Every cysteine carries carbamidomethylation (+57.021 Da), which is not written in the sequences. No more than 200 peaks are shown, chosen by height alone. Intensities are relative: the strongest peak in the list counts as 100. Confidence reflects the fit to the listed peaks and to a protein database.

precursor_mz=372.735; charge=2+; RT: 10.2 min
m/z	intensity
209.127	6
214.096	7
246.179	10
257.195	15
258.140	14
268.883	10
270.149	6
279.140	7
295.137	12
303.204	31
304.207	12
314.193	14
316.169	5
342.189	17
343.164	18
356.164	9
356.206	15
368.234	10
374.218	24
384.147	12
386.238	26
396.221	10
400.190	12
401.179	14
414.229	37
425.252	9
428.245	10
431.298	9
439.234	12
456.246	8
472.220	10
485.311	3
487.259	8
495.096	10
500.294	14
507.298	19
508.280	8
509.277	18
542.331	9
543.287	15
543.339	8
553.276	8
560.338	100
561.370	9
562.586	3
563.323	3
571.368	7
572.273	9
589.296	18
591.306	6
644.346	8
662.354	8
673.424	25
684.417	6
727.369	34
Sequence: AIEKGVK (confident, 99%)
Formula: C33H61N9O10
Calculated mass: 743.4541 Da
Intensity explained: 25%
Bonds covered: 5 of 6
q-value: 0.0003
Source protein: Large ribosomal subunit protein uL18 (rplR, B8H4F0)
Taxon: Caulobacter vibrioides
Order not fixed by the main ion series: V6-K7
Fragment ions: 246.179 -> y(2), 303.204 -> y(3), 304.207 -> y(3) M+1, 431.298 -> y(4), 542.331 -> y(5)-H2O, 560.338 -> y(5), 673.424 -> y(6)

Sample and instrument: The sample was obtained from Caulobacter vibrioides NA1000. Sample conditions: strain: NA1000; material: whole cells. Enzyme used for proteolysis: trypsin. The peptides were measured on timsTOF Pro.